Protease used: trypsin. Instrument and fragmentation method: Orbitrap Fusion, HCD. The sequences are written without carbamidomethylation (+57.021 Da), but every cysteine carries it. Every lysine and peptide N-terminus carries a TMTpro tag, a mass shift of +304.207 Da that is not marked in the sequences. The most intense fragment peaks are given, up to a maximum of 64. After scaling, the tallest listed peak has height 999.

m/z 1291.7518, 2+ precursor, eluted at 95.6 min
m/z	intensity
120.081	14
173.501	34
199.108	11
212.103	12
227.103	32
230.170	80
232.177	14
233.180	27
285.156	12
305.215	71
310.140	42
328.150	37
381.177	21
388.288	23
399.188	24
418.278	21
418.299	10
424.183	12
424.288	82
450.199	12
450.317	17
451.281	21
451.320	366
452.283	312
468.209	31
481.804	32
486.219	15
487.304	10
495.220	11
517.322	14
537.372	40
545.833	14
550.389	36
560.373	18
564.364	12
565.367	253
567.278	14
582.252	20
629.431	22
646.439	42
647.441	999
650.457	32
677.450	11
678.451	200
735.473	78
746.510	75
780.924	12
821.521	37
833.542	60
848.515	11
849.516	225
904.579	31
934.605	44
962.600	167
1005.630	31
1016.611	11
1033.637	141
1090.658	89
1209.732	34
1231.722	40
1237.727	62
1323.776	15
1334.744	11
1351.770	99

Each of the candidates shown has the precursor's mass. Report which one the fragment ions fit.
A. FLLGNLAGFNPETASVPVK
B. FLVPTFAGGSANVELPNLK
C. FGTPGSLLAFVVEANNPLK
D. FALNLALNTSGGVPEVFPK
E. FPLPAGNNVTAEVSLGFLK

FLLGNLAGFNPETASVPVK, option A. Series b and y, matched ions: 18 for A, 4 for B, 2 for C, 2 for D and 2 for E.

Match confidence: 0.99
Marked peaks: 120.081 = F immonium, 199.108 = int. PE-CO, 212.103 = int. NP, 227.103 = int. PE, 285.156 = int. LGN, 305.215 = whole tag, 310.140 = int. PET-H2O, 328.150 = int. PET, 399.188 = int. PETA, 424.288 = a(1), 451.320 = y(1), 452.283 = b(1), 486.219 = int. PETAS, 537.372 = a(2), 550.389 = y(2), 565.367 = b(2), 629.431 = y(3)-H2O, 647.441 = y(3), 650.457 = a(3), 678.451 = b(3), 735.473 = b(4), 746.510 = y(4), 821.521 = a(5), 833.542 = y(5), 849.516 = b(5), 904.579 = y(6), 934.605 = a(6), 962.600 = b(6), 1005.630 = y(7), 1016.611 = b(7)-NH3, 1033.637 = b(7), 1090.658 = b(8), 1209.732 = a(9), 1231.722 = y(9), 1237.727 = b(9), 1323.776 = a(10), 1334.744 = b(10)-NH3, 1351.770 = b(10)